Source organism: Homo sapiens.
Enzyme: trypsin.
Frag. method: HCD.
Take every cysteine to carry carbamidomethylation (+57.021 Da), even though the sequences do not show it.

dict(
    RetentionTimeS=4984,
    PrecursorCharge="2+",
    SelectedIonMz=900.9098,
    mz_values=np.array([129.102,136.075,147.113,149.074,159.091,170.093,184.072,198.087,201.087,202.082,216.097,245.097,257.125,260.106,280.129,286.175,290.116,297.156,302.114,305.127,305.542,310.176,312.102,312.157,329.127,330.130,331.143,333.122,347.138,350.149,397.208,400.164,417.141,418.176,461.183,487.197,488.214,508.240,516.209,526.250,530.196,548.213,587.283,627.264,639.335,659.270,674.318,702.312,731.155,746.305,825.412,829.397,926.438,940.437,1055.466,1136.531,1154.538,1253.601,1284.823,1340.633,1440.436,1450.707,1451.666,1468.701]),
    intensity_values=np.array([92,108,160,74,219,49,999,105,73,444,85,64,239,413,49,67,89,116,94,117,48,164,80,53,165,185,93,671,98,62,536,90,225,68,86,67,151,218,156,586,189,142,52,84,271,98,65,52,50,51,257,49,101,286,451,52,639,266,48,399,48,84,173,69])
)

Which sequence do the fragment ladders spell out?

Precursor m/z 900.9098, charge 2+, neutral mass 1799.805 Da.

Reading the y ions from the C-terminus, with water plus a proton (19.018) as the start:
y1 147.113: +128.095 = K
y2 310.176: +163.063 = Y
y3 397.208: +87.032 = S
y4 526.250: +129.042 = E
y5 639.335: +113.085 = L/I
y6 825.412: +186.077 = W
y7 940.437: +115.025 = D
y8 1055.466: +115.029 = D
y9 1154.538: +99.072 = V
y10 1253.601: +99.063 = V
y11 1340.633: +87.032 = S
y12 1468.701: +128.068 = Q
Beyond the last y ion, up to the whole peptide (MH+): 332.11 = an unresolved gap

For the b series, read from the N-terminus and start from a proton (1.007):
b2 202.082: +201.075 = tentatively N + S, order unknown
b3 333.122: +131.040 = M
b4 461.183: +128.061 = Q
b5 548.213: +87.030 = S

Partial sequence: [gap 201.075]MQSVVDDWLESYK. Each L may be isoleucine.

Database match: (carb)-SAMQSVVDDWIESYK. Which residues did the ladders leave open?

(carb)-SA accounts for the 201.075 gap (calc. 201.075).
The whole peptide comes to 1799.804 Da, against 1799.805 measured.

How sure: 0.99
Ions assigned: 129.102 (y1-H2O); 136.075 (imm Y); 147.113 (y1); 159.091 (imm W); 184.072 (b2-H2O); 198.087 (QS-H2O internal); 202.082 (b2); 216.097 (QS internal); 260.106 (MQ internal); 286.175 (SVV internal); 302.114 (DW internal); 305.127 (a3); 310.176 (y2); 329.127 (MQS-H2O internal); 330.130 (VDD internal); 331.143 (AMQ internal); 333.122 (b3); 347.138 (MQS internal); 397.208 (y3); 417.141 (DDW internal); 418.176 (AMQS internal); 461.183 (b4); 508.240 (y4-H2O); 516.209 (VDDW internal); 526.250 (y4); 548.213 (b5); 639.335 (y5); 825.412 (y6); 940.437 (y7); 1055.466 (y8); 1136.531 (y9-H2O); 1154.538 (y9); 1253.601 (y10); 1340.633 (y11); 1451.666 (y12-NH3); 1468.701 (y12)